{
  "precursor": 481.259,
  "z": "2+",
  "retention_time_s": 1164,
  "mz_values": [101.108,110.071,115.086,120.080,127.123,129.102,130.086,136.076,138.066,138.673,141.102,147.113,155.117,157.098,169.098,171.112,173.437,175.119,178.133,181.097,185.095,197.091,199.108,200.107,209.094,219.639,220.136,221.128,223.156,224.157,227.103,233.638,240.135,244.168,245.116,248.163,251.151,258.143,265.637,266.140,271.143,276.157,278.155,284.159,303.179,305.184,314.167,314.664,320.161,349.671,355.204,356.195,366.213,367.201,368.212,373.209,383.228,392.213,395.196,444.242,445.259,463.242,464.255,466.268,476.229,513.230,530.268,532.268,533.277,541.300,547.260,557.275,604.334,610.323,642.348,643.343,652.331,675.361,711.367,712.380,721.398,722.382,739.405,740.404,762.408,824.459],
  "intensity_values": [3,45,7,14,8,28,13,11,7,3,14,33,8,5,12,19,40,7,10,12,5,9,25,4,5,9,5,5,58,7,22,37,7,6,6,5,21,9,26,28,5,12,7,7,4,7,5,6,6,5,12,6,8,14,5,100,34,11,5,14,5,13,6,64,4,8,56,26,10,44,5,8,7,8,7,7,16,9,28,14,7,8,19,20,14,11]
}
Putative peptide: HITFASGTK [near certain]
Elemental formula: C43H68N12O13
Backbone bonds with an ion: 8 of 8
Protein's organism: Fusobacterium nucleatum
Measured neutral mass: 960.503 Da
Order taken from the database: none
Assignments: 101.11 (imm(K)); 110.07 (imm(H)); 120.08 (imm(F)); 129.10 (y1-H2O); 130.09 (y1-NH3); 147.11 (y1); 223.16 (a2); 224.16 (a2 isotope); 248.16 (y2); 251.15 (b2); 305.18 (y3); 320.16 (b6-H2O++); 392.21 (y4); 463.24 (y5); 610.32 (y6); 711.37 (y7); 824.46 (y8)

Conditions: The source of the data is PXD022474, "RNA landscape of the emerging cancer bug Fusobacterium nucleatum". Origin (species): Fusobacterium nucleatum subsp. nucleatum ATCC 23726. The study maps the RNA landscape of Fusobacterium nucleatum and tests the regulatory sRNA FoxI by proteomics. Total protein or outer membrane fractions were analysed from bacteria carrying an empty vector, a FoxI overexpression plasmid, or a plasmid expressing the mutant FoxI-3C, with a gel region of interest analysed. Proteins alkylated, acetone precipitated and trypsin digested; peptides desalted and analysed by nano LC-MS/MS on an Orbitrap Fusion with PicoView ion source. Sample details: strain: ATCC 23726. Enzyme: trypsin. Peptides were fragmented with HCD and the spectra were recorded on Orbitrap Fusion.